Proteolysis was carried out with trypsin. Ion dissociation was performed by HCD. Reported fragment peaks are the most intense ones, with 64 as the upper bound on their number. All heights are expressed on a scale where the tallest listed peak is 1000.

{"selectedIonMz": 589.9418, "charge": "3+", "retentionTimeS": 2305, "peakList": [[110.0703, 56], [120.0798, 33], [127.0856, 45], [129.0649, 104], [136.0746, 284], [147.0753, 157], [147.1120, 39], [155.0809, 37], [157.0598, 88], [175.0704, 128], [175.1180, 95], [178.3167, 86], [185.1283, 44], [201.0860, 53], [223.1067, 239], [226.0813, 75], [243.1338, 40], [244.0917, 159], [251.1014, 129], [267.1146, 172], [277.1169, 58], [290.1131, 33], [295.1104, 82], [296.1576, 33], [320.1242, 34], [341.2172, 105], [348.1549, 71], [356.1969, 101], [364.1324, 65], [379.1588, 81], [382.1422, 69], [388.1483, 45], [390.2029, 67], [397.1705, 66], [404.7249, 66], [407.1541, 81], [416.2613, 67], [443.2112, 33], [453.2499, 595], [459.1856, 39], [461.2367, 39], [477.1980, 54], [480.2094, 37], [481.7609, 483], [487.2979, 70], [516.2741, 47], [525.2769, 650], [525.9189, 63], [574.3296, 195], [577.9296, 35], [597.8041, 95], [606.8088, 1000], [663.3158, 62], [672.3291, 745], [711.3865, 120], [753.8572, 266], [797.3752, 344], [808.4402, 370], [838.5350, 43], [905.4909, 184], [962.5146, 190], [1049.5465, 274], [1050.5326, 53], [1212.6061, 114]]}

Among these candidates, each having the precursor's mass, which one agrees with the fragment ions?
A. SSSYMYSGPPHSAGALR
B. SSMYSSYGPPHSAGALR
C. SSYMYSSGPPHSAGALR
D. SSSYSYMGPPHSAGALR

Select A (SSSYMYSGPPHSAGALR). For the b and y ions, the match counts are 20 for A, 16 for B, 16 for C and 16 for D.

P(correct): 99%
Peak labels: 175.1180 [y1], 416.2613 [y4], 487.2979 [y5], 574.3296 [y6], 711.3865 [y7], 356.1969 [y7(2+)], 808.4402 [y8], 404.7249 [y8(2+)], 905.4909 [y9], 453.2499 [y9(2+)], 962.5146 [y10], 481.7609 [y10(2+)], 1049.5465 [y11], 525.2769 [y11(2+)], 1212.6061 [y12], 606.8088 [y12(2+)], 672.3291 [y13(2+)], 753.8572 [y14(2+)], 797.3752 [y15(2+)], 175.0704 [b2], 516.2741 [y11-H2O(2+)], 597.8041 [y12-H2O(2+)], 157.0598 [b2-H2O], 244.0917 [b3-H2O], 407.1541 [b4-H2O], 147.0753 [a2], 127.0856 [int(GP-CO)], 129.0649 [int(AG)], 155.0809 [int(GP)], 185.1283 [int(AL)], 223.1067 [int(SY-CO)], 251.1014 [int(SY)], 267.1146 [int(YM-CO)], 295.1104 [int(YM)], 364.1324 [int(SYM-H2O)], 382.1422 [int(SYM)], 110.0703 [imm H], 136.0746 [imm Y]